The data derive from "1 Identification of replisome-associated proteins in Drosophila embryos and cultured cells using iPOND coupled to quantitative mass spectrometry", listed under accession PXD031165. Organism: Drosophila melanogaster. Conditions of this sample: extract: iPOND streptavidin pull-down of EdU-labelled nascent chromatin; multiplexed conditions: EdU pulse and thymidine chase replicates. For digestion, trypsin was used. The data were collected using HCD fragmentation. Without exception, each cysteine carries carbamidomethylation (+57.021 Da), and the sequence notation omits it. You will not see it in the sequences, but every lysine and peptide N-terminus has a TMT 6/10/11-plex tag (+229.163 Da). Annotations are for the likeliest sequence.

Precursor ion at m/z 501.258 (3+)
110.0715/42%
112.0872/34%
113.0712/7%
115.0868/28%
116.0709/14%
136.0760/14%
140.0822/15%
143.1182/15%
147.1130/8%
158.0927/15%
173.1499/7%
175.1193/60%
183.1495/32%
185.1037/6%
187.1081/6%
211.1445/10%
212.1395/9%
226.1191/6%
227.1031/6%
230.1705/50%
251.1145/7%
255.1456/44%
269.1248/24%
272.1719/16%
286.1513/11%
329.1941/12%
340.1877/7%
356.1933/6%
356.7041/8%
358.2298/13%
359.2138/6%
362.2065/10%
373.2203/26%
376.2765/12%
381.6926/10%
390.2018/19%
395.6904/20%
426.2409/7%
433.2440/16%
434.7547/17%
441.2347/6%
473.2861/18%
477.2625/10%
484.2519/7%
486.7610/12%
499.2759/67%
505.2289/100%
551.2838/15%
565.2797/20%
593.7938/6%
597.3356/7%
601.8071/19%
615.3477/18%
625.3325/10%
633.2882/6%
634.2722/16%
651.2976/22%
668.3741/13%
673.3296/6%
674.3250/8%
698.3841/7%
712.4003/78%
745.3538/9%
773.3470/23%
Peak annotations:
Imm-R-NH3	112.0872
y1-NH3	158.0927
y1	175.1193
int(PI-CO)	183.1495
int(PI)	211.1445
whole tag	230.1705
y2-NH3	255.1456
y2	272.1719
int(ER)	286.1513
int(PIE)	340.1877
y3-NH3	356.1933
y6++	356.7041
a1	362.2065
y3	373.2203
b1	390.2018
b4++	395.6904
y7-NH3++	426.2409
y7++	434.7547
int(PIET)	441.2347
y4-H2O	484.2519
y8++	499.2759
b2	505.2289
b7++	565.2797
y5-H2O	597.3356
y5	615.3477
b3	634.2722
y6	712.4003
b4-NH3	773.3470
Peptide: CDERPIETPR
Certainty: high, 99%
Mods: only the fixed ones | Cleavages seen: 8 of 9 | From protein: LD09786p (Lhr, Q95RV3) | Location: 283-292 | Species: Drosophila melanogaster | Observed mass: 1500.752 Da | Stretches of unproven order: I6-E7